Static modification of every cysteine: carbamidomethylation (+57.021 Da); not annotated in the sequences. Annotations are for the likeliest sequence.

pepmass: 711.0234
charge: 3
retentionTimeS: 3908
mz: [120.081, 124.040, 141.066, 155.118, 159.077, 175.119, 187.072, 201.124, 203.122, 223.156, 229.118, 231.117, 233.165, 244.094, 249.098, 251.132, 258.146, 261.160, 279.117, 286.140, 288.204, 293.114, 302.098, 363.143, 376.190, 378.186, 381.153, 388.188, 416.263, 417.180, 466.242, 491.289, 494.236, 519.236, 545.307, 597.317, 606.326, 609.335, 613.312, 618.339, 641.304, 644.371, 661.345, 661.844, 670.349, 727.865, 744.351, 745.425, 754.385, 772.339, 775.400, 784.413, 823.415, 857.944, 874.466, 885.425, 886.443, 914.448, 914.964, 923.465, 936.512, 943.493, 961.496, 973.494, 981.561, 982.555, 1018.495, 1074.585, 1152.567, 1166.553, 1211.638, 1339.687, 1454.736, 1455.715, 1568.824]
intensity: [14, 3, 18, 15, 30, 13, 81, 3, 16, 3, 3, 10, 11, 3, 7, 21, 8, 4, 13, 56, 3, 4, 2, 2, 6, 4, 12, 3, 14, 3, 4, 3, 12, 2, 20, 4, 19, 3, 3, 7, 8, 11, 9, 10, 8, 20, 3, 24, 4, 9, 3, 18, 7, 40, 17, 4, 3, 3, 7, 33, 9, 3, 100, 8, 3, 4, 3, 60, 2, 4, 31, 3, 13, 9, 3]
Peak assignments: 175.119 y1 +R, 288.204 y2 +L, 416.263 y3 +Q, 545.307 y4 +E, 644.371 y5 +V, 745.425 y6 +T, 874.466 y7 +E, 961.496 y8 +S, 1074.585 y9 +L, 1211.638 y10 +H, 606.326 y10²⁺, 1339.687 y11 +Q, 670.349 y11²⁺, 1454.736 y12 +D, 727.865 y12²⁺, 784.413 y13²⁺ +I, 857.944 y14²⁺ +F, 923.465 y15²⁺ +M, 187.072 b2 +GE, 286.140 b3 +V, 417.180 b4 +M, 744.351 b13²⁺, 943.493 y8-H2O, 597.317 y10-H2O²⁺, 661.345 y11-H2O²⁺, 661.844 y11-NH3²⁺, 775.400 y13-H2O²⁺, 914.448 y15-H2O²⁺, 914.964 y15-NH3²⁺, 1152.567 b10-H2O, 159.077 a2, 258.146 a3, 201.124 internal LS, 203.122 internal VM-CO, 229.118 internal EV, 231.117 internal VM, 233.165 internal FI-CO, 244.094 internal DQ, 261.160 internal FI, 279.117 internal MF, 376.190 internal FID, 378.186 internal VMF, 381.153 internal DQH, 466.242 internal QHLS, 494.236 internal IDQH, 120.081 imm F
Match: GEVMFIDQHLSETVEQLR [secure, 99%]
Chemical formula: C92H147N25O31S
Precursor error: +3.2 ppm
Share of listed intensity explained: 82%
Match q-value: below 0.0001
Protein: Acetyl-CoA hydrolase/transferase family protein (BruAb1_1062, Q57D74)
Protein positions: 101-118
Species: Brucella abortus
Measured neutral mass: 2130.048 Da

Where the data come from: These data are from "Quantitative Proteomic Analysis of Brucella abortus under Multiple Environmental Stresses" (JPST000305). The biological material was derived from Brucella abortus. Cells were washed, sonicated in lysis buffer, then proteins were reduced, alkylated and trypsin-digested in solution. Nano-LC C18, 195 min gradient, Q Exactive HF, data-dependent top-15 HCD, label-free quantification with Proteome Discoverer/SEQUEST. Recorded for this sample: strain: 104-M; material: cells. The digest was prepared with trypsin.